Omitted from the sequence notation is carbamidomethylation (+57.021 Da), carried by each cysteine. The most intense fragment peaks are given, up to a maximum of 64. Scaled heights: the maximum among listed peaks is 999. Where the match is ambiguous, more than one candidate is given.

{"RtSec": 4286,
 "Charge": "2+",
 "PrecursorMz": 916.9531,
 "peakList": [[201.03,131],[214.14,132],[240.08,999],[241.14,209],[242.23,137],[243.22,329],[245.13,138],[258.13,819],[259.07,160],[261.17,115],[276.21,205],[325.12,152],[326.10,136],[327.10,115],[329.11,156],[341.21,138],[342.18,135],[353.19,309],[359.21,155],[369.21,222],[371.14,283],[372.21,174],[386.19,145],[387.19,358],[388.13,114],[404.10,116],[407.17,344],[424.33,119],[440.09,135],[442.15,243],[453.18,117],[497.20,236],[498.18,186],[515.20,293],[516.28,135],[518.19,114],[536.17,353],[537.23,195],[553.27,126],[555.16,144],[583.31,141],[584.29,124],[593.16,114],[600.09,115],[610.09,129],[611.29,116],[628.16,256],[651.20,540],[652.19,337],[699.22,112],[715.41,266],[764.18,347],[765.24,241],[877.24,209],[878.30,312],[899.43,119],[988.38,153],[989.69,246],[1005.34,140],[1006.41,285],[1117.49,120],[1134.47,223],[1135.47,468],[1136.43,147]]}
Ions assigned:
- 240.08: b3-H2O+
- 258.13: b3+
- 276.21: y2+
- 359.21: a4+
- 369.21: b4-H2O+
- 387.19: b4+
- 388.13: b4+ M+1
- 407.17: y3+
- 497.20: b5-H2O+
- 515.20: b5+
- 516.28: b5+ M+1
- 518.19: y4-H2O+
- 536.17: y4+
- 628.16: b6+
- 651.20: y5+
- 699.22: b7+
- 764.18: y6+
- 877.24: y7+
- 988.38: y8-NH3+
- 1005.34: y8+
- 1117.49: y9-NH3+
- 1134.47: y9+
Best hit: GSIEQIAEQLLDEMEK
ID confidence: 0.99
Molecular formula: C77H129N19O30S; Theoretical neutral mass: 1831.8873 Da; Precursor error: +2.3 ppm; Share of listed intensity explained: 46%; Bond coverage: 12 of 15; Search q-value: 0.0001; Source protein: Polyketide biosynthesis cytochrome P450 PksS (pksS, O31785); Protein positions: 120-135; Protein's organism: Bacillus subtilis; Observed mass: 1831.892 Da; Order not fixed by the main ion series: G1-I3, E15-K16

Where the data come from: Sample species: Bacillus subtilis subsp. subtilis NCIB 3610 = ATCC 6051 = DSM 10. Cleavage enzyme: trypsin. Method used for fragmentation: HCD. Fragment m/z values are accurate only to about 0.5.